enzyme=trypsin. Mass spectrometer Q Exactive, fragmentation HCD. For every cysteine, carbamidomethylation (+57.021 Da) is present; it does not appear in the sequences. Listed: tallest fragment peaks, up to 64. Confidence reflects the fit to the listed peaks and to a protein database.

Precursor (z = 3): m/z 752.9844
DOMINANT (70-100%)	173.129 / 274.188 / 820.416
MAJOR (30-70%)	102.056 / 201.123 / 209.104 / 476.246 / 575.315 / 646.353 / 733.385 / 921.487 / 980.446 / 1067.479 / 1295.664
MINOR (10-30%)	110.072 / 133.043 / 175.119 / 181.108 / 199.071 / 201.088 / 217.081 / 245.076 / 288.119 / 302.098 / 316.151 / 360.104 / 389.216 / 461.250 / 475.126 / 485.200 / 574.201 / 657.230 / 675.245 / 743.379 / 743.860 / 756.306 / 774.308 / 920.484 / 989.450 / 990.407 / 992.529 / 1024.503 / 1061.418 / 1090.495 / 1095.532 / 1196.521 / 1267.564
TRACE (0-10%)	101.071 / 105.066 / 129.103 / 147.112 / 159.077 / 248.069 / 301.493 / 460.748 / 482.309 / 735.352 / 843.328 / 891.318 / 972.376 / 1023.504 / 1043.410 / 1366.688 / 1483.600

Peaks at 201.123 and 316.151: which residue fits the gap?
The spacing of 115.028 matches aspartate (D), whose residue mass is 115.027.

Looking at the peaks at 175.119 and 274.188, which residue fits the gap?
Subtraction gives 99.069, which matches the residue mass of valine (V) (99.068).

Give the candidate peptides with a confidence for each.
TVDEDDVSEAESCSSAVSDVR (0.99)

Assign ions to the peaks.
mz,ion
102.06,immonium E
133.04,immonium C(cam)
159.08,internal-SA
173.13,a2
175.12,y1
199.07,internal-SE-H2O
201.09,internal-EA
201.12,b2
217.08,internal-SE
245.08,internal-DE
248.07,internal-SC
274.19,y2
288.12,internal-SEA
316.15,b3
360.10,internal-DED
389.22,y3
476.25,y4
575.32,y5
646.35,y6
657.23,b6-H2O
675.25,b6
733.39,y7
756.31,b7-H2O
820.42,y8
972.38,b9-H2O
980.45,y9
1043.41,b10-H2O
1061.42,b10
1067.48,y10
1196.52,y11
1267.56,y12

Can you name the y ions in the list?
y1, y2, y3, y4, y5, y6, y7, y8, y9, y10, y11 and y12.

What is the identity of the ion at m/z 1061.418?
m/z 1061.418, ion b10, the first 10 residues (TVDEDDVSEA), charge 1+.

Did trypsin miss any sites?
None were missed.